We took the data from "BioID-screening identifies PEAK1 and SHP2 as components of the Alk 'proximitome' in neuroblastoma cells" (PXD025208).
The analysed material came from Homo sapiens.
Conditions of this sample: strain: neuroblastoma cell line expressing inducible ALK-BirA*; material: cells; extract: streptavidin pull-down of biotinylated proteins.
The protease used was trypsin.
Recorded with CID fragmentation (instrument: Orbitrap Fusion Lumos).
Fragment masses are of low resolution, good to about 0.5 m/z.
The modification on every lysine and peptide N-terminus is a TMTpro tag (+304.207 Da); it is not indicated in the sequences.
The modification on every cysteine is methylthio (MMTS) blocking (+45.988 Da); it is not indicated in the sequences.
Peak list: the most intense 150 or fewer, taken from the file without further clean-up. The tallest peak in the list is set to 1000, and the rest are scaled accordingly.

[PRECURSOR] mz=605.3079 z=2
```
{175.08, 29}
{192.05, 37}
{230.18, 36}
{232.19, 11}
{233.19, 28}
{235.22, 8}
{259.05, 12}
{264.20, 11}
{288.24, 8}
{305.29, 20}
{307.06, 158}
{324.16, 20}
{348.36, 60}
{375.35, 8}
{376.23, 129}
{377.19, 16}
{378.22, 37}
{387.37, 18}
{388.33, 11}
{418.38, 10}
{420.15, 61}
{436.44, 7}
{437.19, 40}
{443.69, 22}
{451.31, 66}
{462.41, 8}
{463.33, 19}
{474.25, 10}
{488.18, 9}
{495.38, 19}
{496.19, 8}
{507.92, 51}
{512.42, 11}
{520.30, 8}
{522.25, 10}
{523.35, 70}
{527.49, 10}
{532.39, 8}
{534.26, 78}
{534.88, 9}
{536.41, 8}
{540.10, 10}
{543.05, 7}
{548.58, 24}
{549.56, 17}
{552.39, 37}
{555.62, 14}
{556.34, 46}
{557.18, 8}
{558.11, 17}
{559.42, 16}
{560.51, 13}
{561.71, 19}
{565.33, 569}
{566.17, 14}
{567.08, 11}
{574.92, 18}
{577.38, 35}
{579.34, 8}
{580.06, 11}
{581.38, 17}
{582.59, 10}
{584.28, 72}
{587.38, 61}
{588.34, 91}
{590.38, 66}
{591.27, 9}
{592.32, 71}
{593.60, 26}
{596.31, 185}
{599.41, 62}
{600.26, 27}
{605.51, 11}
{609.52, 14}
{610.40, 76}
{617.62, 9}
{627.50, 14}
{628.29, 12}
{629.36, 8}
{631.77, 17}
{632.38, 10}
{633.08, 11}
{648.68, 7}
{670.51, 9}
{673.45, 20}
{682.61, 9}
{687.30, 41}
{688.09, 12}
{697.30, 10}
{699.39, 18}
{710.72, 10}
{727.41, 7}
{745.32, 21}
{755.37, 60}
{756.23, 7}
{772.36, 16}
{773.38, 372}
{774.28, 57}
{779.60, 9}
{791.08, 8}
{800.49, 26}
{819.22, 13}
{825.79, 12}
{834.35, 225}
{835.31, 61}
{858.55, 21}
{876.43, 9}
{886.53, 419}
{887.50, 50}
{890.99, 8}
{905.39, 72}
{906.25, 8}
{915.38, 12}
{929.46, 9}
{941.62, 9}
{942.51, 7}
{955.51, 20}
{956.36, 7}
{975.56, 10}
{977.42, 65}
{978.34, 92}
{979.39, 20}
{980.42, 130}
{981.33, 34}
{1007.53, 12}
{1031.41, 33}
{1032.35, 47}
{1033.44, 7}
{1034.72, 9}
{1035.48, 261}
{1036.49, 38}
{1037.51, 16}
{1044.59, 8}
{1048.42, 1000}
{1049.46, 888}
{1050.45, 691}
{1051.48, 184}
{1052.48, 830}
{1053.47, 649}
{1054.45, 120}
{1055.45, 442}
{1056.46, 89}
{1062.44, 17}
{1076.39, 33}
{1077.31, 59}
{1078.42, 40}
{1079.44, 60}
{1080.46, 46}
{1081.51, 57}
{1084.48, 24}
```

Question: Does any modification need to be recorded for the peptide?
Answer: Negative.

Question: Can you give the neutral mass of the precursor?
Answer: 1208.601 Da. Working: subtract the proton mass 1.00728 from the m/z, then multiply by 2.

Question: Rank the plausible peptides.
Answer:
#1 AFSYICR: 99%

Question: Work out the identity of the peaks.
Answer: 175.08 y1, 324.16 y2, 437.19 y3, 687.30 y5, 834.35 y6, 376.23 b1, 523.35 b2, 610.40 b3, 773.38 b4, 886.53 b5, 1035.48 b6, 307.06 y2-NH3, 420.15 y3-NH3, 592.32 b3-H2O, 755.37 b4-H2O, 596.31 parent-H2O++, 377.19 b1 isotope, 756.23 b4-H2O isotope, 774.28 b4 isotope, 835.31 y6 isotope, 887.50 b5 isotope, 1036.49 b6 isotope

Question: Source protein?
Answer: Protein numb homolog (NUMB, P49757), residues 126 to 132; it is shared, with other genes numbering 1.

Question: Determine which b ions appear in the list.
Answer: b1, b2, b3, b4, b5 and b6.